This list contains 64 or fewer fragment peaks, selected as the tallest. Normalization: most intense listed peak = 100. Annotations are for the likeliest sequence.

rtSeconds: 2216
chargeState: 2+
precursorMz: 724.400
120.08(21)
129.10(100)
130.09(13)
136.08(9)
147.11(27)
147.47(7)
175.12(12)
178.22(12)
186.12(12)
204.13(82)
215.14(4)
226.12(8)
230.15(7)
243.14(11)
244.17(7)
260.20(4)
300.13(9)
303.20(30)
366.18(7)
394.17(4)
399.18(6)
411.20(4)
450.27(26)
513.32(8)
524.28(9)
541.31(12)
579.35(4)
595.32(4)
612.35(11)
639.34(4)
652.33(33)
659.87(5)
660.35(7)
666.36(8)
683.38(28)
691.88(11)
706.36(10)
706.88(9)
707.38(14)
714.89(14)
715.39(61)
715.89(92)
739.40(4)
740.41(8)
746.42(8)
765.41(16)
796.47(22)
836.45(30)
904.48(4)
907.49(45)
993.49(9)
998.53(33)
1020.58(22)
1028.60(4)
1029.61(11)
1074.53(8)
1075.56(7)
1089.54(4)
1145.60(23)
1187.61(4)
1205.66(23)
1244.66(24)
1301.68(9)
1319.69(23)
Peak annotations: y1 (147.11); y2 (204.13); y3 (303.20); y4 (450.27); y6 (652.33); y7 (765.41); y8 (836.45); y9 (907.49); y10 (1020.58); y12 (1205.66); y13 (1319.69); y13²⁺ (660.35); b2 (243.14); b5 (541.31); b6 (612.35); b7 (683.38); b8 (796.47); b10 (998.53); b11 (1145.60); b12 (1244.66); b13 (1301.68); y1-H2O (129.10); y1-NH3 (130.09); y2-H2O (186.12); b2-NH3 (226.12); b4-NH3 (411.20); b5-NH3 (524.28); b6-NH3 (595.32); b7-NH3 (666.36); a5 (513.32); precursor-H2O²⁺ (715.39); precursor-NH3²⁺ (715.89); internal NGQ (300.13); Imm-F (120.08)
Sequence: KNGQLAAISDFVGK
Estimated confidence: confident
PTMs: none
Molecular formula: C64H106N18O20
Matched intensity: 80%
Order not fixed by the main ion series: G3-Q4, S9-D10

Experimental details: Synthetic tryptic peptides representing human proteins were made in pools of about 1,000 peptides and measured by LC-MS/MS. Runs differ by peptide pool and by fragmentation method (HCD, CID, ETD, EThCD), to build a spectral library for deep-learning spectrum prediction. The sample: run type: standard; material: synthetic tryptic peptide pool. Instrument used: Orbitrap Fusion ETD. Fragmentation used: HCD. No biological sample was used; the peptides were synthesised.